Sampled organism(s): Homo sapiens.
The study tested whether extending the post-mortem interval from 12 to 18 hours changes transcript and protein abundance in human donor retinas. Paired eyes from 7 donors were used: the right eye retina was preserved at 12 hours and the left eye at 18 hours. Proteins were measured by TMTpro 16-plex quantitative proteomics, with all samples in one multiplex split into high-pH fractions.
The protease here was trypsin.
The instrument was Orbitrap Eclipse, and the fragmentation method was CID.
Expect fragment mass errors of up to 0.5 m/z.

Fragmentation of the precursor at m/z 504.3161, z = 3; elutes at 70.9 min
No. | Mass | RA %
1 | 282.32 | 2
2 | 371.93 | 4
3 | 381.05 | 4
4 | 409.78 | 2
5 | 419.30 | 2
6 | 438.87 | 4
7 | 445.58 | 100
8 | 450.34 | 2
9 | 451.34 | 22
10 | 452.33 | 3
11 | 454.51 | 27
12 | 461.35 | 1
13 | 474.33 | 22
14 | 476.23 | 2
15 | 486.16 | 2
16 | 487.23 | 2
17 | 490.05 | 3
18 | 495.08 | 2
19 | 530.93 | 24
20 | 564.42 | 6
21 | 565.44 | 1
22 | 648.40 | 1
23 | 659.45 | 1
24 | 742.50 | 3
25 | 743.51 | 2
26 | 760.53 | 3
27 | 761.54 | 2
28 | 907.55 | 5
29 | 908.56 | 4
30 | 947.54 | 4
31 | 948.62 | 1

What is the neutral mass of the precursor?
1509.926 Da = 3 × (m/z − 1.00728).

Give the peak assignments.
y1 at 451.34 | y2 at 564.42 | b5(2+) at 438.87 | b6 at 947.54 | b6(2+) at 474.33 | b7(2+) at 530.93 | y1 isotope at 452.33 | y2 isotope at 565.44 | b6 isotope at 948.62

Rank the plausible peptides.
(tmtpro)-ETLLDAIK(tmtpro) - 99%

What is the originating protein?
Collagen alpha-1(XIV) chain (COL14A1, Q05707), residues 1094 to 1101.

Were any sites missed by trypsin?
None were missed.

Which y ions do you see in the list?
y1 and y2.

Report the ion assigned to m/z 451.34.
The identity of the m/z 451.34 peak is y1: the last residue (K), charge 1+.